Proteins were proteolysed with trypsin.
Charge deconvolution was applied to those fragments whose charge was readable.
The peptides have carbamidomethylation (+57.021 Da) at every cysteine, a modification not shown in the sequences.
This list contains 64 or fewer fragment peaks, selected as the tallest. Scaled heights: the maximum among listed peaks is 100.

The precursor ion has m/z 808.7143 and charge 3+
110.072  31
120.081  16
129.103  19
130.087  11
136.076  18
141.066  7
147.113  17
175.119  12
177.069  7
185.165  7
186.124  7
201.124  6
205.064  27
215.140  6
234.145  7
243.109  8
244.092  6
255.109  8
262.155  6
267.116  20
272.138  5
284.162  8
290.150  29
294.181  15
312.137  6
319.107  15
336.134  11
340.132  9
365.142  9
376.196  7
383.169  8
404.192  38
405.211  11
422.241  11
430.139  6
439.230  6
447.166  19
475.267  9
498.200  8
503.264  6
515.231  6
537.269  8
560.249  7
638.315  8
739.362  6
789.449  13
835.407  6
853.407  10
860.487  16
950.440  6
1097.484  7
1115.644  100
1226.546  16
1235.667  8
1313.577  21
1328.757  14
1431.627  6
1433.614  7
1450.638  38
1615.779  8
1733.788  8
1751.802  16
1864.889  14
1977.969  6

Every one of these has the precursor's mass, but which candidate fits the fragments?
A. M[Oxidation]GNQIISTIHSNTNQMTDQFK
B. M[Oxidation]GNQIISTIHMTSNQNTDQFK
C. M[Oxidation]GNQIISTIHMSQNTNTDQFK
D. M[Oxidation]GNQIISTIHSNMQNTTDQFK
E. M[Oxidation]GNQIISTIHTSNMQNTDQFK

M[Oxidation]GNQIISTIHSNMQNTTDQFK, listed as D. Matches among the b and y ions: 15 for A, 14 for B, 15 for C, 17 for D and 14 for E.

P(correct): 99%
Matched peaks: H immonium = 110.072; F immonium = 120.081; y1-H2O = 129.103; y1-NH3 = 130.087; b2-CH4SO = 141.066; y1 = 147.113; a2 = 177.069; int IS = 201.124; b2 = 205.064; int TI = 215.140; int NQ = 243.109; int DQ = 244.092; b3-CH4SO = 255.109; y2 = 294.181; b3 = 319.107; b4-CH4SO = 383.169; y3-NH3 = 405.211; y3 = 422.241; b4-NH3 = 430.139; int STIH = 439.230; b4 = 447.166; y4 = 537.269; b5 = 560.249; y5 = 638.315; y6 = 739.362; y7 = 853.407; y10 = 1226.546; y11 = 1313.577; y12-NH3 = 1433.614; y12 = 1450.638; y15-H2O = 1733.788; y15 = 1751.802; y16 = 1864.889; y17 = 1977.969